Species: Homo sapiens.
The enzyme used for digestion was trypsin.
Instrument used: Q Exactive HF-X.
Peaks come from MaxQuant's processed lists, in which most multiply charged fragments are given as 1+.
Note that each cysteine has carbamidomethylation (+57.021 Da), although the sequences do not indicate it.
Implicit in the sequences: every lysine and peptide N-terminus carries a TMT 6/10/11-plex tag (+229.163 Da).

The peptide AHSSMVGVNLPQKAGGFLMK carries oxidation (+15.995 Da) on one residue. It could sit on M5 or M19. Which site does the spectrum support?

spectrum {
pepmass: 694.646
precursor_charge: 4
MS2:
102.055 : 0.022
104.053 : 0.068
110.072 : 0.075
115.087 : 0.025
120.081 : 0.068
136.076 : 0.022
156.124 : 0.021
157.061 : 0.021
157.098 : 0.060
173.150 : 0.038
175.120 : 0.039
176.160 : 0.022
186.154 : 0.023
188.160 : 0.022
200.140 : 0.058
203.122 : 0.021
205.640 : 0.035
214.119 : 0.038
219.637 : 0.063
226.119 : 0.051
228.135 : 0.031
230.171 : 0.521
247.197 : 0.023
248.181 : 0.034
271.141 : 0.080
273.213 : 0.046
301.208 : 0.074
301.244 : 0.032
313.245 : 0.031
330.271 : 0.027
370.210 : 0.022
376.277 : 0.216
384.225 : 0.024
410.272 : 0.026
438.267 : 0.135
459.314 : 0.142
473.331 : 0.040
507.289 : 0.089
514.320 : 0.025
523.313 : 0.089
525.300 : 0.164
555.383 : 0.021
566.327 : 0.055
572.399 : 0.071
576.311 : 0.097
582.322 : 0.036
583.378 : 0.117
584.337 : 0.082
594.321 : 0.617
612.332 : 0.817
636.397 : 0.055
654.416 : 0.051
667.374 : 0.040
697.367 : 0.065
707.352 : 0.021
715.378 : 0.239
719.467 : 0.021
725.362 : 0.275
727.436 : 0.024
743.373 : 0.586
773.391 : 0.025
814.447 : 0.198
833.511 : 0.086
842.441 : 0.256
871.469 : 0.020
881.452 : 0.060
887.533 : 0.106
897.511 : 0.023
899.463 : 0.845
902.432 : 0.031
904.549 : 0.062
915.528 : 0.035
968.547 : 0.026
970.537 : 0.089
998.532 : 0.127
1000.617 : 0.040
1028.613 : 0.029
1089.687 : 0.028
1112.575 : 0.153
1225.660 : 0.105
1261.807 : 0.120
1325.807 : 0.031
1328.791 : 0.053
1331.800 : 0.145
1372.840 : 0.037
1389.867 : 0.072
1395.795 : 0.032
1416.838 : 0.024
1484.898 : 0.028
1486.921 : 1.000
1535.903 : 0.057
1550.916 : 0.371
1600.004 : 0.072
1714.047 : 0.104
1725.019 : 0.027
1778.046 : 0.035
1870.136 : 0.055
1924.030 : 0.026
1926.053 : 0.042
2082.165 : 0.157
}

M19 is the site: AHSSMVGVNLPQKAGGFLM[Oxidation]K. M19 accounts for b(5) at 743.373, b(7) at 899.463 and y(10) at 1550.916, which M5 cannot do.

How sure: 99%
Identified fragments:
immonium M: 104.05
immonium H: 110.07
immonium F: 120.08
internal-VG: 157.10
internal-NL-28: 200.14
internal-VN: 214.12
b(2)(2+): 219.64
internal-PQ: 226.12
internal-NL: 228.14
whole tag: 230.17
internal-GVN: 271.14
a(1): 273.21
b(1): 301.21
internal-VGVN: 370.21
y(1): 376.28
internal-GVNL: 384.23
a(2): 410.27
b(2): 438.27
y(2)-64: 459.31
b(3)-18: 507.29
y(2): 523.31
b(3): 525.30
y(3)-64: 572.40
internal-PQK: 583.38
a(4): 584.34
b(4)-18: 594.32
b(4): 612.33
y(3): 636.40
internal-PQKA: 654.42
a(5): 715.38
y(4)-64: 719.47
b(5)-18: 725.36
y(9)(2+): 727.44
b(5): 743.37
a(6): 814.45
y(6)-64: 833.51
b(6): 842.44
a(7): 871.47
b(7)-18: 881.45
y(6): 897.51
b(7): 899.46
y(7)-64: 904.55
y(7): 968.55
a(8): 970.54
b(8): 998.53
b(9): 1112.58
b(10): 1225.66
y(8)-64: 1261.81
y(8): 1325.81
y(9)-64: 1389.87
y(10)-64: 1486.92
y(10): 1550.92
y(11)-64: 1600.00
y(12)-64: 1714.05
y(12): 1778.05
y(14)-64: 1870.14